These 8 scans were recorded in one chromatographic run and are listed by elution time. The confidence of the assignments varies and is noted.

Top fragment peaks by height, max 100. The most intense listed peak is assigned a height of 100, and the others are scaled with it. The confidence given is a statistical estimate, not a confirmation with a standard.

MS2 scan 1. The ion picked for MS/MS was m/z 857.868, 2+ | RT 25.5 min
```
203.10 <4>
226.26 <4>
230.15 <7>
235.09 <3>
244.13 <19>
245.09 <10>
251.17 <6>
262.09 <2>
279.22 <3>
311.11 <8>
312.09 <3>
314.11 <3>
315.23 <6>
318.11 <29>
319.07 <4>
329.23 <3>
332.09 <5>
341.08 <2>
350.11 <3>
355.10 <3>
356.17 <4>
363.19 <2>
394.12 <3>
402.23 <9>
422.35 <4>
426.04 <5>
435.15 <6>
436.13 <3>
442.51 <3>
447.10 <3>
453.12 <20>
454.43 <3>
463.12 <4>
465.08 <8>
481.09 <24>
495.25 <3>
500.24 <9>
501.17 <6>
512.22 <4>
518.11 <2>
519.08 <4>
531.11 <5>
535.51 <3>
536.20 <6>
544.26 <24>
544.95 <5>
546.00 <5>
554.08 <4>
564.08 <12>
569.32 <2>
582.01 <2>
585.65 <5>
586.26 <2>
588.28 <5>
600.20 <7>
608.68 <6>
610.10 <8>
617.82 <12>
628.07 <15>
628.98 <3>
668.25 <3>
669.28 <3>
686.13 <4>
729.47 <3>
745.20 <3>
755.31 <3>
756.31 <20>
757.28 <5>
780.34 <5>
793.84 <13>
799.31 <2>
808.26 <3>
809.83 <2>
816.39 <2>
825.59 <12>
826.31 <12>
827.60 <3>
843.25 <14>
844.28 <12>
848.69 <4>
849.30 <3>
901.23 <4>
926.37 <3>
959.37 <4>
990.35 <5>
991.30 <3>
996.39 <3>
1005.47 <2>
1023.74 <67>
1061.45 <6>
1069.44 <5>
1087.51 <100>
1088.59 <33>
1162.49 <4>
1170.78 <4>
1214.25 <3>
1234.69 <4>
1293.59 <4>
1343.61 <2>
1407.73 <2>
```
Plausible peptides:
#1 SDDYM[+15.9949]PM[+15.9949]SPASVSAPK	0.99
Formula: C71H111N17O28S2; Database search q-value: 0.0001; Protein: Insulin receptor substrate 2 (IRS2, Q9Y4H2); Protein positions: 672-687; Organism: Homo sapiens; Measured neutral mass: 1713.721 Da
Marked peaks: 1087.51 -> y11; 1088.59 -> y11 isotope; 318.11 -> b3; 544.26 -> y11++; 481.09 -> b4; 453.12 -> a4; 756.31 -> y8; 244.13 -> y2; 628.07 -> b5; 843.25 -> y9; 826.31 -> y9-NH3; 617.82 -> y12++; 402.23 -> y4; 610.10 -> b5-H2O; 600.20 -> a5; 315.23 -> y3; 588.28 -> y6; 990.35 -> y10; 757.28 -> y8 isotope; 1069.44 -> y11-H2O; 203.10 -> b2; 463.12 -> b4-H2O; 959.37 -> b8; 628.98 -> b5 isotope; 991.30 -> y10 isotope; 1214.25 -> b11

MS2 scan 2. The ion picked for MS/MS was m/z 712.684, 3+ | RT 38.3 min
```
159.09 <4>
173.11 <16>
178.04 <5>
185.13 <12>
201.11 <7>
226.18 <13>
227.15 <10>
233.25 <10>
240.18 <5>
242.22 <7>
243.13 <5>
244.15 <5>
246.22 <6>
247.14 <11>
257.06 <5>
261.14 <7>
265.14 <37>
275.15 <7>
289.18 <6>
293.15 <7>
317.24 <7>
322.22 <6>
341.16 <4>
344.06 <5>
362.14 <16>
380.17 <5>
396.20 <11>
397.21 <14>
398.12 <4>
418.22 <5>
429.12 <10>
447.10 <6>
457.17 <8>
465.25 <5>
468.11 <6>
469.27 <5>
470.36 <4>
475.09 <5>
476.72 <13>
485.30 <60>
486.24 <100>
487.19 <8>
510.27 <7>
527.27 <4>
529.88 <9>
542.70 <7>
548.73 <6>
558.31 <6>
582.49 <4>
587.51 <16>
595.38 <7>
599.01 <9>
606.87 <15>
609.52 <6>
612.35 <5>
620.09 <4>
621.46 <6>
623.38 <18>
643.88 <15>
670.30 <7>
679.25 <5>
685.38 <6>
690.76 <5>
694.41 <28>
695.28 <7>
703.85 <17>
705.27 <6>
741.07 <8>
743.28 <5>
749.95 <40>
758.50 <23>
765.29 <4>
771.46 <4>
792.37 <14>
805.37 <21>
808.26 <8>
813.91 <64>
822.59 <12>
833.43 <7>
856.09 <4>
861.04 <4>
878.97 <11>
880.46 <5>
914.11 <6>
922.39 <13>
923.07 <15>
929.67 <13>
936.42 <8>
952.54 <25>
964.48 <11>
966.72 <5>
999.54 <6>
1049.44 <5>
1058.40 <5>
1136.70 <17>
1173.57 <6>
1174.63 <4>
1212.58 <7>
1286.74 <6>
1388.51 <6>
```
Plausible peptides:
#1 EYSLQQTLDEHSSSITAVK	0.99
Formula: C91H146N24O35; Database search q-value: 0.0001; Protein: Mitogen-activated protein kinase-binding protein 1 (MAPKBP1, O60336); Protein positions: 556-574; Organism: Homo sapiens; Measured neutral mass: 2135.030 Da
Marked peaks: 813.91 -> y15-NH3++ or y15-H2O++; 265.14 -> a2; 694.41 -> y13++; 758.50 -> y14++; 587.51 -> y11++; 362.14 -> b3-H2O; 643.88 -> y12++; 792.37 -> y8; 922.39 -> y17++; 929.67 -> y9; 822.59 -> y15++; 878.97 -> y16++; 247.14 -> b4++; 529.88 -> y10++; 293.15 -> b2; 275.15 -> b2-H2O; 317.24 -> y3; 833.43 -> b7-NH3; 705.27 -> y7; 1173.57 -> y11; 1286.74 -> y12; 246.22 -> y2; 621.46 -> b5; 380.17 -> b3; 1058.40 -> y10; 418.22 -> y4; 1174.63 -> y11 isotope

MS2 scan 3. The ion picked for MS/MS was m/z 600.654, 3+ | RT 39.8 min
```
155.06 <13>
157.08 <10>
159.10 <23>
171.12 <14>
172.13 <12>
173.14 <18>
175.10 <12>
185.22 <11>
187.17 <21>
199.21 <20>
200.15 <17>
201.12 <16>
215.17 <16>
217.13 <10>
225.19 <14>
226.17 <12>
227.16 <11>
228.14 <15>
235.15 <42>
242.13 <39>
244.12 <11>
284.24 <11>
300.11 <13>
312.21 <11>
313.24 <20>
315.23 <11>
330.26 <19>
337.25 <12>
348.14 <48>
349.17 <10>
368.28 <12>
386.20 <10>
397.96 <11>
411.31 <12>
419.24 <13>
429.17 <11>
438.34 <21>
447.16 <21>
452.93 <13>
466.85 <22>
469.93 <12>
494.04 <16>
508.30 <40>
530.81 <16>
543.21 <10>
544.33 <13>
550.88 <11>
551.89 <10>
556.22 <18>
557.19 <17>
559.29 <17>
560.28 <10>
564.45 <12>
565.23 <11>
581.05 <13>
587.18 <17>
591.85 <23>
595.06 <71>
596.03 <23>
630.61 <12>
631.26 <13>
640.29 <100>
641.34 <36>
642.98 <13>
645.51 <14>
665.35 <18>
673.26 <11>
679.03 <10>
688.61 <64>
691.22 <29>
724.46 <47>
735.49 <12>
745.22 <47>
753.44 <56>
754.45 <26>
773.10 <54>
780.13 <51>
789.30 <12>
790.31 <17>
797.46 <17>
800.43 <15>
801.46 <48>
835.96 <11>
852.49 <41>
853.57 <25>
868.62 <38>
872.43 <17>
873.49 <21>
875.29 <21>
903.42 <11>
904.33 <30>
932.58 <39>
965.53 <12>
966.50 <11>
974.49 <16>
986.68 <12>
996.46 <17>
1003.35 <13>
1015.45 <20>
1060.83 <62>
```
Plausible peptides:
#1 IQALNSLGAGPFSHM[+15.9949]IK	0.99
Formula: C80H130N22O23S; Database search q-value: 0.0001; Protein: Fibronectin type-III domain-containing protein 3A (FNDC3A, Q9Y2H6); Protein positions: 928-944; Organism: Homo sapiens; Measured neutral mass: 1798.940 Da
Marked peaks: 595.06 -> precursor-H2O+++; 1060.83 -> y10; 780.13 -> y15++; 242.13 -> b2; 932.58 -> y8; 868.62 -> b9; 466.85 -> y8++; 313.24 -> b3; 797.46 -> b8; 530.81 -> y10++; 631.26 -> y12++ or y5; 544.33 -> y4

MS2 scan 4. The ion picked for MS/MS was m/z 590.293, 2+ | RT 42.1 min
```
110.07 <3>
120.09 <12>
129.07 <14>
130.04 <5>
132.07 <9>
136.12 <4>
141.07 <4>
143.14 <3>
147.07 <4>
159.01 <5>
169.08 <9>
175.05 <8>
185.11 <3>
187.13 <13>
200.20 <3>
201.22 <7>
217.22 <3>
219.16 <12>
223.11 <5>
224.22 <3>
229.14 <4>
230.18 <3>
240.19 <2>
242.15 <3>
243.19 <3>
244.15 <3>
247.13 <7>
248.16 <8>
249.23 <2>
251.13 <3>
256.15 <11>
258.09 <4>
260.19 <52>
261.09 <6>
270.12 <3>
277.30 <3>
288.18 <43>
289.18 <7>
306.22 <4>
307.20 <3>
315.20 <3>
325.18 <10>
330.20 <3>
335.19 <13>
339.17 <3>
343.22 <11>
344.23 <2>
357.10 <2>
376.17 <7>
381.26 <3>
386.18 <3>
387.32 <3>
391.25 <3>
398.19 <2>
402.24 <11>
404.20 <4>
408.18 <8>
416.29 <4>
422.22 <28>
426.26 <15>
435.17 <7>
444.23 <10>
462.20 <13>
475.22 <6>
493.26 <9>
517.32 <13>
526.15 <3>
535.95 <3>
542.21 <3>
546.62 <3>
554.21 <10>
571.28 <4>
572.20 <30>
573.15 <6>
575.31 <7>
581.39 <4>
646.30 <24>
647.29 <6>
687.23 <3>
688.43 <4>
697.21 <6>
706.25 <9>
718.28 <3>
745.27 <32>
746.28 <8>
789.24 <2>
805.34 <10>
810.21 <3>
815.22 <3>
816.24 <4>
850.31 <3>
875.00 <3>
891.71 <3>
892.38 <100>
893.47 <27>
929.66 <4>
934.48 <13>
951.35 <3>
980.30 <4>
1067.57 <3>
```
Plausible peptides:
#1 TWFVEDINR	0.99
Formula: C54H78N14O16; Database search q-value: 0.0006; Protein: Phosphatidylinositol 3-kinase regulatory subunit gamma (PIK3R3, Q92569); Protein positions: 357-365; Organism: Homo sapiens; Measured neutral mass: 1178.571 Da
Marked peaks: 892.38 -> y7; 260.19 -> a2; 288.18 -> b2; 745.27 -> y6; 893.47 -> y7 isotope; 646.30 -> y5; 517.32 -> y4; 120.09 -> imm F; 402.24 -> y3; 175.05 -> y1; 746.28 -> y6 isotope; 435.17 -> b3; 647.29 -> y5 isotope; 159.01 -> imm W; 270.12 -> b2-H2O

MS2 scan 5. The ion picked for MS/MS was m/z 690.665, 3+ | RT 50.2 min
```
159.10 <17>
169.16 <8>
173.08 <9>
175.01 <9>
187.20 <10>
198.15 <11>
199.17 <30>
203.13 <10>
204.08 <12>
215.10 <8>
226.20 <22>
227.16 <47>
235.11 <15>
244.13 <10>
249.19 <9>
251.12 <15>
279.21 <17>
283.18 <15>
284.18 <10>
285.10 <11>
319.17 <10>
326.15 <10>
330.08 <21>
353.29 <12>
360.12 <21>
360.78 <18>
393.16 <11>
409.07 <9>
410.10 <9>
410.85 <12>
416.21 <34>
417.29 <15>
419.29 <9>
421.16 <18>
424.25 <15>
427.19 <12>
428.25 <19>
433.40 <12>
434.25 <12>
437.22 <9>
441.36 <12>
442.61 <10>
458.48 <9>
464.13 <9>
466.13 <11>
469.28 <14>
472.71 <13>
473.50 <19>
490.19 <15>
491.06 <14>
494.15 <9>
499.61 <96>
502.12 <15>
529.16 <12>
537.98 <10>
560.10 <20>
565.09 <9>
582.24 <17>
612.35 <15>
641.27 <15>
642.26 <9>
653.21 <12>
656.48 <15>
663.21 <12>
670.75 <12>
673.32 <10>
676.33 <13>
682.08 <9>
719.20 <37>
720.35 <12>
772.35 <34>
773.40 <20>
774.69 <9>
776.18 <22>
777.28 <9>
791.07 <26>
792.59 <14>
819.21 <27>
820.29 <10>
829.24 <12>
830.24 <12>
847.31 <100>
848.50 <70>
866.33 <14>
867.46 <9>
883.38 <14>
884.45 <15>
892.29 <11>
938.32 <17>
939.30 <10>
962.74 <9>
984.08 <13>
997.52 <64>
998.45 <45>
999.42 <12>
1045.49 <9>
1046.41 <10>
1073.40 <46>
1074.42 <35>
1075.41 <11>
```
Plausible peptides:
#1 GPEHPGSGGAPEPQGWIHFI	0.99
Formula: C95H132N26O27; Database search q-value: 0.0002; Protein: Protein phosphatase 1 regulatory subunit 3E (PPP1R3E, Q9H7J1); Protein positions: 260-279; Organism: Homo sapiens; Measured neutral mass: 2068.973 Da
Marked peaks: 847.31 -> b10; 848.50 -> b10 isotope; 997.52 -> y8; 1073.40 -> b12; 998.45 -> y8 isotope; 719.20 -> b8; 1074.42 -> b12 isotope; 772.35 -> y6; 416.21 -> y3; 360.12 -> b8++; 773.40 -> y6 isotope; 421.16 -> b4; 159.10 -> imm W; 279.21 -> y2; 612.35 -> y10++; 424.25 -> b10++; 883.38 -> y7-NH3; 676.33 -> y12++; 472.71 -> b11++; 720.35 -> b8 isotope

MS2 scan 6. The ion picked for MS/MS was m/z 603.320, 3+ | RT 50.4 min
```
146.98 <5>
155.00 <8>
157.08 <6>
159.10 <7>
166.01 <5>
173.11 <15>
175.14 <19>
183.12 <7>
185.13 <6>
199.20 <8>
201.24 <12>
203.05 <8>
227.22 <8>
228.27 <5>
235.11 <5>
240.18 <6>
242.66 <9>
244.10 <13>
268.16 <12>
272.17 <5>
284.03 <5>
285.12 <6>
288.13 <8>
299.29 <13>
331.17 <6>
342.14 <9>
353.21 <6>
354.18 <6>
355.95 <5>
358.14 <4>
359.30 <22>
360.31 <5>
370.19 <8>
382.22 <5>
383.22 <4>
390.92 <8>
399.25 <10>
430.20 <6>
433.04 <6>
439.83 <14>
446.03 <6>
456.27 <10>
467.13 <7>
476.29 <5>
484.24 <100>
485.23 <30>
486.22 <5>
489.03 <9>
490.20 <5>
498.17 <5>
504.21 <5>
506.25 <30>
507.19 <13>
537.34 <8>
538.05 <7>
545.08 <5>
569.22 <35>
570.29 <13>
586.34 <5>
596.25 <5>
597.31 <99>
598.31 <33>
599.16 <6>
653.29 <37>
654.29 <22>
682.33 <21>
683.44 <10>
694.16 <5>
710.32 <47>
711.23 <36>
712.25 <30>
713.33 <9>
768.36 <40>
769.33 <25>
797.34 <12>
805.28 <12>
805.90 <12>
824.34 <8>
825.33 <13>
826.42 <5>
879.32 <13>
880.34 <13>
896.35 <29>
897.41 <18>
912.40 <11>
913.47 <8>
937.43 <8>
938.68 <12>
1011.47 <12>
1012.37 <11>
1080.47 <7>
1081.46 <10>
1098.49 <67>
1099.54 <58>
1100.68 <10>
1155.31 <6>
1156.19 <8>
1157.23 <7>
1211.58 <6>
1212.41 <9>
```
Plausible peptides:
#1 RVNNLISDQDFFALR	0.99
Formula: C80H126N24O24; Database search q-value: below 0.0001; Protein: LysM and putative peptidoglycan-binding domain-containing protein 3 (LYSMD3, Q7Z3D4); Protein positions: 91-105; Organism: Homo sapiens; Measured neutral mass: 1806.938 Da
Marked peaks: 484.24 -> b4; 1098.49 -> y9; 1099.54 -> y9 isotope; 710.32 -> b6; 768.36 -> y6; 653.29 -> y5; 485.23 -> b4 isotope; 506.25 -> y4; 896.35 -> y7; 769.33 -> y6 isotope; 359.30 -> y3; 175.14 -> y1; 897.41 -> y7 isotope; 439.83 -> y7-H2O++; 507.19 -> y4 isotope; 299.29 -> b5++; 797.34 -> b7; 1011.47 -> y8; 912.40 -> b8; 456.27 -> a4; 1081.46 -> y9-NH3; 399.25 -> b7++; 342.14 -> a3 or y3-NH3; 242.66 -> b4++; 288.13 -> y2; 370.19 -> b3; 913.47 -> b8 isotope; 1080.47 -> y9-H2O; 1211.58 -> y10; 157.08 -> y1-H2O; 353.21 -> b3-NH3; 360.31 -> y3 isotope

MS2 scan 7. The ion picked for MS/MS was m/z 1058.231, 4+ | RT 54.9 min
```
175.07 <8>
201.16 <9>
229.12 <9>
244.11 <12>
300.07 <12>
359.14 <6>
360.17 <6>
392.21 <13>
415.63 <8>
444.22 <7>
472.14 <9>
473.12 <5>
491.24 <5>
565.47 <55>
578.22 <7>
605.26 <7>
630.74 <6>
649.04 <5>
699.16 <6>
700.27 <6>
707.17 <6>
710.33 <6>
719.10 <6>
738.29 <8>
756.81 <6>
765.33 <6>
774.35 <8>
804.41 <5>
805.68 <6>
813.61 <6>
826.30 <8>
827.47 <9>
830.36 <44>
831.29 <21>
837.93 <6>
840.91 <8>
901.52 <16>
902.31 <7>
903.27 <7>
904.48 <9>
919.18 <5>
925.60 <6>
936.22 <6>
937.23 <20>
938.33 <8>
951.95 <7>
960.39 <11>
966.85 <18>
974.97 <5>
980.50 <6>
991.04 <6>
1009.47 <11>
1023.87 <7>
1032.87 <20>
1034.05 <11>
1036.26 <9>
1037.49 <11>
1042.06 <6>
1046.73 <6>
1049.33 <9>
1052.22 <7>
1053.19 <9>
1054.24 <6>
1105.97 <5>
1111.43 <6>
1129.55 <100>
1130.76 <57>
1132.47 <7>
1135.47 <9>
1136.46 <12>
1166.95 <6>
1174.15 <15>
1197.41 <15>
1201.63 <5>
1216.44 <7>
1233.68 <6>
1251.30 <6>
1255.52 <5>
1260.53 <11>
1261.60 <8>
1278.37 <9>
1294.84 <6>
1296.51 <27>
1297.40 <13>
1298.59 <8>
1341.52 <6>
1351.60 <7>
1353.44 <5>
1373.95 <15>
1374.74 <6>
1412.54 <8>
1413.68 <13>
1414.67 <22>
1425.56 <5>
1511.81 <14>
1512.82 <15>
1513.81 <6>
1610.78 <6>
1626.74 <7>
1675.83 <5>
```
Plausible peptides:
#1 AFDEDEDDPYVPM[+15.9949]RPGVATPLVSSSDYMPMAPQNVSASK	0.80
#2 AFDEDEDDPYVPMRPGVATPLVSSSDYM[+15.9949]PMAPQNVSASK	0.20
The site of the modification is ambiguous.
Protein: Insulin receptor substrate 4 (IRS4, O14654); Protein positions: 691-729; Organism: Homo sapiens; Measured neutral mass: 4228.895 Da
Marked peaks (first sequence): 1129.55 -> y11; 565.47 -> y11++; 830.36 -> y8; 1296.51 -> b11; 831.29 -> y8 isotope; 937.23 -> b8; 901.52 -> y9; 1197.41 -> b10; 1297.40 -> b11 isotope; 392.21 -> y4; 1260.53 -> y12; 201.16 -> b2-H2O; 1278.37 -> b11-H2O; 415.63 -> y8++; 1261.60 -> y12 isotope; 938.33 -> b8 isotope; 578.22 -> b5; 605.26 -> y6; 707.17 -> b6; 491.24 -> y5; 919.18 -> b8-H2O

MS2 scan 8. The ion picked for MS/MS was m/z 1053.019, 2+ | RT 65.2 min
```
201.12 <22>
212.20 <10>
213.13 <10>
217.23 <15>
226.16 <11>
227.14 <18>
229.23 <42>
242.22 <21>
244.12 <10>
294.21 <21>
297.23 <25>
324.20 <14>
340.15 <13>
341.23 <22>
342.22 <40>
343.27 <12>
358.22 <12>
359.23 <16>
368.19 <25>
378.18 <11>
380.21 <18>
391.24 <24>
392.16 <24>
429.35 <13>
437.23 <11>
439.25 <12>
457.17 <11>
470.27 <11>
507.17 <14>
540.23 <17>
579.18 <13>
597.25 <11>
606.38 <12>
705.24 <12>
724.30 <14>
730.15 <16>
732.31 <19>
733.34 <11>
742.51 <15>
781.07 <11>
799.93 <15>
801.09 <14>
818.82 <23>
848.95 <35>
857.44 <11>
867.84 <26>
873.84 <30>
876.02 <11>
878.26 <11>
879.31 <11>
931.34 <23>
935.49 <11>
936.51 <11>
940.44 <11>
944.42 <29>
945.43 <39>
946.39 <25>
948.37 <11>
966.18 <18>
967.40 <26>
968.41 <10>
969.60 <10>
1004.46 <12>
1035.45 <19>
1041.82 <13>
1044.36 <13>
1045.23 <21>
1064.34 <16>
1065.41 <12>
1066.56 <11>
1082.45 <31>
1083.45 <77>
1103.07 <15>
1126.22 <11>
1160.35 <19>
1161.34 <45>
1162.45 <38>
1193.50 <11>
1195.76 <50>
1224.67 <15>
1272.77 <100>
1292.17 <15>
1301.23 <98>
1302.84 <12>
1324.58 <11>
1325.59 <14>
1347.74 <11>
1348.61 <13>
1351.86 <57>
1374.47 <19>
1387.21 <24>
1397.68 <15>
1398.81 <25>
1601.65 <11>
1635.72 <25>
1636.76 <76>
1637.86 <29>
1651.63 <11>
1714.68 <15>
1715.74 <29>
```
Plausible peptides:
#1 EVIQPDVMEEMVVSC[+57.0215]VIK	0.99
Formula: C90H153N21O30S3; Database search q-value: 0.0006; Protein: Probable E3 ubiquitin-protein ligase HECTD4 (HECTD4, Q9Y4D8); Protein positions: 896-913; Organism: Homo sapiens; Measured neutral mass: 2104.023 Da
Marked peaks: 229.23 -> b2; 342.22 -> b3; 1635.72 -> y14; 341.23 -> y3-H2O; 201.12 -> a2; 242.22 -> y2-H2O; 1064.34 -> y9; 359.23 -> y3; 324.20 -> b3-H2O; 606.38 -> y5; 705.24 -> y6; 1065.41 -> y9 isotope; 935.49 -> y8; 597.25 -> y10++; 470.27 -> b4; 1193.50 -> y10; 1324.58 -> y11

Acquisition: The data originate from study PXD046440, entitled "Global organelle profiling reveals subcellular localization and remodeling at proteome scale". Species in the dataset: Homo sapiens and Human coronavirus OC43. The study maps the subcellular location of human proteins by immuno-capture of organelles and subcellular structures from HEK293 cells carrying CRISPR-introduced endogenous tags, followed by mass spectrometry. It also profiles how protein localization changes after infection with coronavirus OC43. A centrifugation-based nuclear/organelle/cytosol fractionation complements the immunoprecipitations. Sample conditions: strain: HEK293; material: cells. The enzyme used for digestion was trypsin. Fragmentation was carried out by HCD, with Orbitrap Fusion Lumos as the instrument. Fragment m/z values are accurate only to about 0.5.